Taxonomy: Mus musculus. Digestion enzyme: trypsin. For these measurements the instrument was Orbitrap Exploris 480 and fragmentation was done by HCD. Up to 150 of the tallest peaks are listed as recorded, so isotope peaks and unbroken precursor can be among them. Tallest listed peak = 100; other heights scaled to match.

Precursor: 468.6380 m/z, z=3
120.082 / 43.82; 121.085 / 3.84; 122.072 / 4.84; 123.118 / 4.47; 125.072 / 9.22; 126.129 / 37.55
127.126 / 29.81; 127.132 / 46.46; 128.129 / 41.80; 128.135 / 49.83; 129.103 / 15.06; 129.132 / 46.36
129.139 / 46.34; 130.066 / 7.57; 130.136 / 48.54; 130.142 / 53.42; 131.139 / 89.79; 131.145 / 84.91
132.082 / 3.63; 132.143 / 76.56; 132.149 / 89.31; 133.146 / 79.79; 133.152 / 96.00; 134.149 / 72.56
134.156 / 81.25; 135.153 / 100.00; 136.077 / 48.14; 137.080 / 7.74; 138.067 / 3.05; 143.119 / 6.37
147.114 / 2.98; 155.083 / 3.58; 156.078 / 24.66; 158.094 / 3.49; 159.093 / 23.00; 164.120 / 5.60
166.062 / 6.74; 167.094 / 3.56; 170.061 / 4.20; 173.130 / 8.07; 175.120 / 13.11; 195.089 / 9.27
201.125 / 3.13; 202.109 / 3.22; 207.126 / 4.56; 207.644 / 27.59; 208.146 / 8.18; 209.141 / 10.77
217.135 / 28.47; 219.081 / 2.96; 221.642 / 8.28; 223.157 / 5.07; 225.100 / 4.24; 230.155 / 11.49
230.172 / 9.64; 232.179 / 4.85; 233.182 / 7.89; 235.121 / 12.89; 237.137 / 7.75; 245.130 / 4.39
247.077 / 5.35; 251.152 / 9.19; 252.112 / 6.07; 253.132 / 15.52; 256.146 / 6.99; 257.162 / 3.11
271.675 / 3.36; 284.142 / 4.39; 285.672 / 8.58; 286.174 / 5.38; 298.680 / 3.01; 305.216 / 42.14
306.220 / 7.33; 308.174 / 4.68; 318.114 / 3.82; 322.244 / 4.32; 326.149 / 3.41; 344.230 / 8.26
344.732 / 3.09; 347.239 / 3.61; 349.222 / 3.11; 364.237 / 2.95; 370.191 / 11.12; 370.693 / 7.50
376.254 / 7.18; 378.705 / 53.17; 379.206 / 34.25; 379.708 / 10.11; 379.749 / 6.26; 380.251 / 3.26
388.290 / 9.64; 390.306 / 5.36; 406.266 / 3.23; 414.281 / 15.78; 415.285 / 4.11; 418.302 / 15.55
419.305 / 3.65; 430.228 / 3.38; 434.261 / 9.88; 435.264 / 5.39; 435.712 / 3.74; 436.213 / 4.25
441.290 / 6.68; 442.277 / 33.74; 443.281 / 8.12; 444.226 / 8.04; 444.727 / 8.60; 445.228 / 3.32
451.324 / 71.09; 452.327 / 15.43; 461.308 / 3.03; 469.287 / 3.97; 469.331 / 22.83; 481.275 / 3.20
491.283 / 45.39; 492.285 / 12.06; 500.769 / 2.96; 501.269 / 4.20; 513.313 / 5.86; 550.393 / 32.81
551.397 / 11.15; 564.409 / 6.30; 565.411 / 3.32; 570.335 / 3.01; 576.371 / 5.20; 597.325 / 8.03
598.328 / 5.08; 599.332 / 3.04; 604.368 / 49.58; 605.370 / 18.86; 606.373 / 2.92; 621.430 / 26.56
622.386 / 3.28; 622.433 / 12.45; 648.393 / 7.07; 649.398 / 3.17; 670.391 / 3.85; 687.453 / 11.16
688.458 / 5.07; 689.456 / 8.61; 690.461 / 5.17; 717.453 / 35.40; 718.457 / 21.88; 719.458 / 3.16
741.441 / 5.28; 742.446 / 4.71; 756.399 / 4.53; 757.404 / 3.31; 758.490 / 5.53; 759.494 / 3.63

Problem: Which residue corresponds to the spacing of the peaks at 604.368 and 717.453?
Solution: Measured gap 113.085 versus residue mass 113.084: a match to leucine or isoleucine (L/I).

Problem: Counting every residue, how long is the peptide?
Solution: 7 residues long.

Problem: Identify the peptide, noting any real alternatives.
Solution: [TMTpro]-ADLLHVK[TMTpro], probability 0.98

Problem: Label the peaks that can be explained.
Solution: y1 = 451.324; y2 = 550.393; y3 = 687.453; y3²⁺ = 344.230; b1 = 376.254; b2 = 491.283; b3 = 604.368; b4 = 717.453; a3 = 576.371; a4 = 689.456; internal LLH = 364.237; whole tag = 305.216; reporter = 126.129; reporter = 127.126; reporter = 127.132; reporter = 128.129; reporter = 128.135; reporter = 129.132; reporter = 129.139; reporter = 130.136; reporter = 130.142; reporter = 131.139; reporter = 131.145; reporter = 132.143; reporter = 132.149; reporter = 133.146; reporter = 133.152; reporter = 134.149; reporter = 134.156; reporter = 135.153; whole tag iso1 = 306.220; y3²⁺ iso1 = 344.732; y1 iso1 = 452.327; b2 iso1 = 492.285; y2 iso1 = 551.397; b3 iso1 = 605.370; b3 iso2 = 606.373; y3 iso1 = 688.458; a4 iso1 = 690.461; b4 iso1 = 718.457; b4 iso2 = 719.458

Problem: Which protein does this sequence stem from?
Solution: Ras-like protein family member 11B (Rasl11b, Q922H7), residues 153 to 159.

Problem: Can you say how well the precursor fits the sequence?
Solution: theoretical_mz=468.6337; error=+9.1 ppm.

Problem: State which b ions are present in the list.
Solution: b1, b2, b3 and b4.